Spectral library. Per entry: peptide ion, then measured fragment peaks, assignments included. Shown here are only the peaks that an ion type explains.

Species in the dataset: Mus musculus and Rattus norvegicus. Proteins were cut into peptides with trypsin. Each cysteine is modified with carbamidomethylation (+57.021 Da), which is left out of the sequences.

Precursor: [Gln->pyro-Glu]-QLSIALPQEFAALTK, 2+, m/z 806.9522
129.1023	4	y1-H2O
147.1125	4	y1
173.1285	12	internal LS-CO
201.1230	4	internal LS
226.1189	12	internal PQ
248.1597	7	y2
312.1556	8	b3
355.1600	19	internal PQE
361.2470	7	y3
397.2437	40	a4
407.2281	44	b4-H2O
425.2397	76	b4
432.2823	9	y4
496.2760	48	b5
502.2270	8	internal PQEF
502.7730	13	y9²⁺
573.2665	10	internal PQEFA
644.3012	17	internal PQEFAA
650.3829	8	y6
986.5393	4	y9-H2O
1004.5379	100	y9
1117.6261	16	y10
1188.6718	7	y11
How sure: secure, 99%